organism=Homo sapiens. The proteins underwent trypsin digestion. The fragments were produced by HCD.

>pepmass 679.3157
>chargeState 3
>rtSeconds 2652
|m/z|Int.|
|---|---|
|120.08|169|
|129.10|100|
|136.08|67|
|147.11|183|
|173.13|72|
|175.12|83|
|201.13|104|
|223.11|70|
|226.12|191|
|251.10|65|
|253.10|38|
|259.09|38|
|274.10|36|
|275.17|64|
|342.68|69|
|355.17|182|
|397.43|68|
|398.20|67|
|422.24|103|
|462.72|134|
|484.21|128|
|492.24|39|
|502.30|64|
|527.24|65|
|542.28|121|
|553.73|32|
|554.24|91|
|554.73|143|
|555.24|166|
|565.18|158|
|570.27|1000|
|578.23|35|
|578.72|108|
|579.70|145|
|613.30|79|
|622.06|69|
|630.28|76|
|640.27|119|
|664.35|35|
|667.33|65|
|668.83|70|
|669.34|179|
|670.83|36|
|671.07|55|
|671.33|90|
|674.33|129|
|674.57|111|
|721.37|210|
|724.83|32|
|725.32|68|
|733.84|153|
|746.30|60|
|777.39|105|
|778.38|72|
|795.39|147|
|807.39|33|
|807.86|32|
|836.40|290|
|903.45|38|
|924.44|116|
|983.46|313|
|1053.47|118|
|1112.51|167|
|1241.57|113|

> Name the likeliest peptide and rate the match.
HDFGLPQEEFDGNQFQK (confident, 99%)

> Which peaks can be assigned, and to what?
b5 at 570.27, y8 at 983.46, y7 at 836.40, y6 at 721.37, PQ internal at 226.12, y1 at 147.11, PQE internal at 355.17, imm. F at 120.08, y9 at 1112.51, y12(2+) at 733.84, b7 at 795.39, b8(2+) at 462.72, PQEE internal at 484.21, a5 at 542.28, b9 at 1053.47, b8 at 924.44, y10 at 1241.57, y3 at 422.24, y1-18 at 129.10, y12-17(2+) at 725.32, b7(2+) at 398.20, b6 at 667.33, b9(2+) at 527.24, y2 at 275.17, PQEEFD internal at 746.30, y8(2+) at 492.24, b2 at 253.10, EE internal at 259.09, y5 at 664.35, b14(2+) at 807.86, y12-18(2+) at 724.83

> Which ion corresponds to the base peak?
It is b5 at m/z 570.27: the first 5 residues (HDFGL), charge 1+.